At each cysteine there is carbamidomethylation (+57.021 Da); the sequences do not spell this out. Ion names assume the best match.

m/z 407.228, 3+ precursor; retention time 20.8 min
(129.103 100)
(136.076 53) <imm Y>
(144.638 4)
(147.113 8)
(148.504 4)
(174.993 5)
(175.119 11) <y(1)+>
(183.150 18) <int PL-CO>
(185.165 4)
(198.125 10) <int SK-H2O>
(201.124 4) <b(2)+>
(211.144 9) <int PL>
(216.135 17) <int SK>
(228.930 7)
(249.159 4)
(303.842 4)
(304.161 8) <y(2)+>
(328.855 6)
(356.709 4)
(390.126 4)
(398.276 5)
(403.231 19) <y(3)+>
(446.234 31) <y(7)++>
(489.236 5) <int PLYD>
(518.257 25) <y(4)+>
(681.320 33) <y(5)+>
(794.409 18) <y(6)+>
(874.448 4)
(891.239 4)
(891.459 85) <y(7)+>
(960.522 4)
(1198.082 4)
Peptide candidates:
1. ISKPLYDVER (confident)
Formula: C55H90N14O17
Share of listed intensity explained: 66%
Cleavages seen: 8 of 9
Precursor neutral mass: 1218.662 Da

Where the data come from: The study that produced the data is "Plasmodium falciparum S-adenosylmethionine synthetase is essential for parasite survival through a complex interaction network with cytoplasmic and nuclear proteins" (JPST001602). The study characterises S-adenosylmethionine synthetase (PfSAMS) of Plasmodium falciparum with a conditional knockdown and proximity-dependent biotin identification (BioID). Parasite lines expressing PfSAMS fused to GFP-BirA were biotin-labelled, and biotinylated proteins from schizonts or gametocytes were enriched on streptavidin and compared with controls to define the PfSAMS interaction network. Proteolysis was carried out with trypsin. Peptide fragmentation: HCD.